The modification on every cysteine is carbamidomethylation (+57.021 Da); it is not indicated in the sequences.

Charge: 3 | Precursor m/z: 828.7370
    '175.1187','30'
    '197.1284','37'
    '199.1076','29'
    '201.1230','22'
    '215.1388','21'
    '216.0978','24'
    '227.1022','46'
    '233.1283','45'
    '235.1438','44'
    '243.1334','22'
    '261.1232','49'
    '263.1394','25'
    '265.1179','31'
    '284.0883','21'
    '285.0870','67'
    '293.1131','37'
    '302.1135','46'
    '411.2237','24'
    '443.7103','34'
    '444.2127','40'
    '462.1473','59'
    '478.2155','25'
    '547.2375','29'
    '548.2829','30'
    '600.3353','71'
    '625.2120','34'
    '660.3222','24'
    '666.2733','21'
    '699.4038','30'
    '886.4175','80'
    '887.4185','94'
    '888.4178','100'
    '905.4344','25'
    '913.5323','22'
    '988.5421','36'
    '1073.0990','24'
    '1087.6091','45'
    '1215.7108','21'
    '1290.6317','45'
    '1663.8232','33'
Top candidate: MPFM[+15.9949]DAQDGISNTFTIVPDALGK
ID confidence: tentative, 50%
Alternative assignments: M[+15.9949]PFMDAQDGISNTFTIVPDALGK (doubtful, 5%); something unlisted (tentative, 45%)
Measured neutral mass: 2483.189 Da
Ion assignments (first sequence):
ion	m/z
y6	600.3353
y7	699.4038
y9	913.5323

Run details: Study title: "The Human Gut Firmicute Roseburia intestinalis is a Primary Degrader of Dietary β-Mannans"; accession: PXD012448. Sample organism: Roseburia intestinalis L1-82. Digestion was done with trypsin. MS2 spectra: HCD, acquired on Q Exactive.